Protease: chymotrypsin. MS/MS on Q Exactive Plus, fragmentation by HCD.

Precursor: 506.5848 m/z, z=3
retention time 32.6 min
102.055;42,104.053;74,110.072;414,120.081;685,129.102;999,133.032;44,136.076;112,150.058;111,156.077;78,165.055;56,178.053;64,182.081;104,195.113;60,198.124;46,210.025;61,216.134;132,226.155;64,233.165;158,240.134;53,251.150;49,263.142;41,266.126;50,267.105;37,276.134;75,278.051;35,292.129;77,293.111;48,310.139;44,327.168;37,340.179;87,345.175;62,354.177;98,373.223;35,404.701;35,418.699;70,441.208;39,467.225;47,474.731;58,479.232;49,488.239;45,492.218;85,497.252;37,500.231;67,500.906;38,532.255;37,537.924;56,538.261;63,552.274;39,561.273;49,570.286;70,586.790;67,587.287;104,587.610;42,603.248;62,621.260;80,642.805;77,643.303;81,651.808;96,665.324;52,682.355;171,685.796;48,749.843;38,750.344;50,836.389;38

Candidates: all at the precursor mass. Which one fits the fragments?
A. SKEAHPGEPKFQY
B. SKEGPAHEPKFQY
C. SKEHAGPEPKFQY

B, i.e. SKEGPAHEPKFQY. The counts of b and y ions that match are 11 for A, 13 for B and 11 for C.

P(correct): 99%
Fragment ions: Imm-E = 102.055; Imm-H = 110.072; Imm-F = 120.081; Imm-Y = 136.076; y1+ = 182.081; b2-H2O+ = 198.124; b2+ = 216.134; int PK = 226.155; int FQ = 276.134; y2-H2O+ = 292.129; y2-NH3+ = 293.111; y2+ = 310.139; b3-H2O+ = 327.168; b3+ = 345.175; b7++ = 354.177; int PKF = 373.223; b8++ = 418.699; b9++ = 467.225; y7++ = 474.731; precursor-NH3+++ = 500.906; int PAHEP = 532.255; b6-H2O+ = 552.274; b6+ = 570.286; y10++ = 587.287; y11-H2O++ = 642.805; y11-H2O++ M+1 = 643.303; y11++ = 651.808; y5-NH3+ = 665.324; y5+ = 682.355; b8+ = 836.389